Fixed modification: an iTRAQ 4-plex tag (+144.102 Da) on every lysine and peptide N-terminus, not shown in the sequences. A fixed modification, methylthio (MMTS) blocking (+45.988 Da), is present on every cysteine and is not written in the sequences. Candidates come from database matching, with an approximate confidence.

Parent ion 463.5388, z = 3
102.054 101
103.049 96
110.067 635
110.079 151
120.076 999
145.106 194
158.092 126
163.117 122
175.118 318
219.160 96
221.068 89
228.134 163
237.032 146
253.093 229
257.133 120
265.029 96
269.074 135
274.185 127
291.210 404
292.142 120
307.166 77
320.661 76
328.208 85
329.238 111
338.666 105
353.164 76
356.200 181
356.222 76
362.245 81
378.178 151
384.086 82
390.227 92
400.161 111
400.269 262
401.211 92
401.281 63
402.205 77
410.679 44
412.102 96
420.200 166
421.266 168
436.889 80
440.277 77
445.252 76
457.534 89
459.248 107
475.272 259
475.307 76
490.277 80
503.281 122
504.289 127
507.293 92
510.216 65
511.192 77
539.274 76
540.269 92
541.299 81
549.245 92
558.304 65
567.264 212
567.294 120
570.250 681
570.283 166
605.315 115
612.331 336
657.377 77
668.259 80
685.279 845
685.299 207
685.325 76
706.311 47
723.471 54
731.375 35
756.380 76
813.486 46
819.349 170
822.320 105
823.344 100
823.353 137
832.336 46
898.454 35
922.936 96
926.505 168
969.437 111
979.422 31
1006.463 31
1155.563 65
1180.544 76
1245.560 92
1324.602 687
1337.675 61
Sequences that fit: {"M[Oxidation]QFHDCFVR": "99%"}
Theoretical neutral mass: 1387.5957 Da
Mass error: -0.8 ppm
Matched intensity: 26%
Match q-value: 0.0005
Measured neutral mass: 1387.595 Da
Stretches of unproven order: C6-F7
Peak identities: 158.092: y(1)-NH3 | 175.118: y(1) | 274.185: y(2) | 292.142: b(1) | 356.200: b(2)-CH4SO | 400.161: int FHD | 420.200: b(2) | 457.534: precursor-H2O+++ | 539.274: a(3) | 549.245: y(8)++ | 567.264: b(3) | 570.250: y(4) | 668.259: y(5)-NH3 | 685.279: y(5) | 819.349: b(5) | 822.320: y(6)

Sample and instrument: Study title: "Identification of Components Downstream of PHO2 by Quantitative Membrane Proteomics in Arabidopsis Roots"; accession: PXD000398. The sample was prepared from Arabidopsis thaliana. Root membrane proteins were digested with trypsin, labelled with iTRAQ 4-plex and fractionated by SCX. LC-MS/MS ran on a Waters Q-TOF Premier (replicate 1) or an AB SCIEX TripleTOF 5600 (replicates 2 and 3). Proteins were digested with trypsin. Spectrometer: TripleTOF 5600.